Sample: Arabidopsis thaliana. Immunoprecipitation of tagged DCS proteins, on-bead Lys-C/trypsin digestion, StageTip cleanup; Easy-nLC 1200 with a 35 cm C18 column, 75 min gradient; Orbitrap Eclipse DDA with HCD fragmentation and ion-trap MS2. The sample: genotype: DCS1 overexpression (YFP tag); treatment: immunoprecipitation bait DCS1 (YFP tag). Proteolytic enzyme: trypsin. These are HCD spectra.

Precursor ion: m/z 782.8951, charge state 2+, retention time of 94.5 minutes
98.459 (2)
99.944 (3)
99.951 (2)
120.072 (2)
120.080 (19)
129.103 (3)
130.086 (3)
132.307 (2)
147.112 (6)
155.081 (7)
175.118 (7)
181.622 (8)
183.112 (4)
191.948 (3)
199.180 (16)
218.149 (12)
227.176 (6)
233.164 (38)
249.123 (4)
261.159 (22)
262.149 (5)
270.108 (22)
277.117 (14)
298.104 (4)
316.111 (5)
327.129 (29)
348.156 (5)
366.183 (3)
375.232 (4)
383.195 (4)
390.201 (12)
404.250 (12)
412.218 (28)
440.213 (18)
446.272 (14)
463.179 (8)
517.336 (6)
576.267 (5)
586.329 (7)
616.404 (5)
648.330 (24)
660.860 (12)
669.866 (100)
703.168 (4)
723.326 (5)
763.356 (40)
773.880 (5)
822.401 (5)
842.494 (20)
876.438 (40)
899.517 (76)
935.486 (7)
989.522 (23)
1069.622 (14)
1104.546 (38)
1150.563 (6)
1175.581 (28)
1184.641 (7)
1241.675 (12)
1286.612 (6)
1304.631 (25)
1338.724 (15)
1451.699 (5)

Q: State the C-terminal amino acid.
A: R, that is, arginine.

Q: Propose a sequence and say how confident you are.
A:
#1 IFEADLLDSDAISR (99%)

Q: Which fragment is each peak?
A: 120.080 = imm. F, 175.118 = y1, 199.180 = LL-CO internal, 227.176 = LL internal, 233.164 = a2, 249.123 = FE-CO internal, 261.159 = b2, 262.149 = y2, 277.117 = FE internal, 298.104 = EAD-H2O internal, 316.111 = EAD internal, 348.156 = FEA internal, 375.232 = y3, 390.201 = b3, 446.272 = y4, 463.179 = FEAD internal, 576.267 = b5, 648.330 = y6, 763.356 = y7, 773.880 = p-H2O^2+, 876.438 = y8, 989.522 = y9, 1104.546 = y10, 1175.581 = y11, 1286.612 = y12-H2O, 1304.631 = y12, 1451.699 = y13

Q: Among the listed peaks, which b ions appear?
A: b2, b3 and b5.

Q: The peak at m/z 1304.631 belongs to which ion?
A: What appears at m/z 1304.631 is y12, namely the last 12 residues (EADLLDSDAISR), charge 1+.

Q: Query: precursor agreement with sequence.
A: We calculate m/z 782.8963, so the error is -1.5 ppm.

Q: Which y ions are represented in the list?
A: y1, y2, y3, y4, y6, y7, y8, y9, y10, y11, y12 and y13.